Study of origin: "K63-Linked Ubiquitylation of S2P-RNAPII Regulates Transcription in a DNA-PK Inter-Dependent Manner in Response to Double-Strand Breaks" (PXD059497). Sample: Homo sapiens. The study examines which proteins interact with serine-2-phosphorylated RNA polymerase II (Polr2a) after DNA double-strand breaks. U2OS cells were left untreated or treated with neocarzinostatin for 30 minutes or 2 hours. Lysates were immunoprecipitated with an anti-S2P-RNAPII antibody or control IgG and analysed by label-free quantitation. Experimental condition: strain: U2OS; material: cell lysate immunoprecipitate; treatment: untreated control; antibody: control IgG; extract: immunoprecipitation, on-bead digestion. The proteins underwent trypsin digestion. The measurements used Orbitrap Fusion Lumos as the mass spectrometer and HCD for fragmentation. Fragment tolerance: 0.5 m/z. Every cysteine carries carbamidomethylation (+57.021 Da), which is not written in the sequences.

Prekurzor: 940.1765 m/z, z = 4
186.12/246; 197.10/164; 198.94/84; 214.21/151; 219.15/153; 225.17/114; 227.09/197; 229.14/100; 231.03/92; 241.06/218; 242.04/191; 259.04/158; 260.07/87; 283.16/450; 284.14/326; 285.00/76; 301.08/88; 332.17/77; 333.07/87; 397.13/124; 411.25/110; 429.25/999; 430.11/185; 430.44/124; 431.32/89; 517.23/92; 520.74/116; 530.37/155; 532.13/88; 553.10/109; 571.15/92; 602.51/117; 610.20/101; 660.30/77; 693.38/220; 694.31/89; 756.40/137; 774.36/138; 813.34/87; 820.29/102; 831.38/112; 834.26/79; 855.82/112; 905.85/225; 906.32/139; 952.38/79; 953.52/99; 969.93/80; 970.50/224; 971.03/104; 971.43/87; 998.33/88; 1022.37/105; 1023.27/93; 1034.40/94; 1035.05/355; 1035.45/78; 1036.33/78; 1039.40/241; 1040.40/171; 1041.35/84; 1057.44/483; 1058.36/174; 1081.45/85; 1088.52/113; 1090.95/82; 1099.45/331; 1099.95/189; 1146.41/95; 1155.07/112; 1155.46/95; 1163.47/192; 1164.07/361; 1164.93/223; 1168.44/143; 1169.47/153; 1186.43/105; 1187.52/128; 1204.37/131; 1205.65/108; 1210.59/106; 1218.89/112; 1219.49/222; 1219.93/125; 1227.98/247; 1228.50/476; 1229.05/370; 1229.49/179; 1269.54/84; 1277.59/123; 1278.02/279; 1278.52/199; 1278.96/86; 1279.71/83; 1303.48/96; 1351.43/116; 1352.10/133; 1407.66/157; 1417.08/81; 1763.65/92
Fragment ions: y4 = 429.25 | b11 = 1057.44 | y22 2+ = 1228.50 | b23-H2O 2+ = 1229.05 | y20 2+ = 1099.45 | y23 2+ = 1278.02 | b11-H2O = 1039.40 | y17 2+ = 905.85 | y6 = 693.38 | y21 2+ = 1163.47 | y4 iso1 = 430.11 | b11 iso1 = 1058.36 | y5 = 530.37 | a2 = 214.21 | y11 = 1168.44 | b8 = 774.36 | b12 = 1204.37 | b12-NH3 = 1187.52 | b4-NH3 = 397.13 | y24 2+ = 1351.43 | b2-NH3 = 225.17 | b9 = 831.38 | y4-H2O = 411.25 | b13 = 1303.48 | y19 2+ = 1034.40 | y6 iso1 = 694.31 | y10 = 1081.45 | y18 2+ = 969.93 | y9 = 952.38 | y3 = 332.17
Suggested sequence: QLGDSSGEGPEFVEEEEEVALRSDSEGSDYTPGKK (almost certain)
Molecular formula: C157H241N41O66
Error: +0.2 ppm
Matched intensity: 39%
Bonds covered: 17 of 34
Protein match: Chromodomain-helicase-DNA-binding protein 4 (CHD4, Q14839)
Taxon: Homo sapiens
Measured neutral mass: 3756.677 Da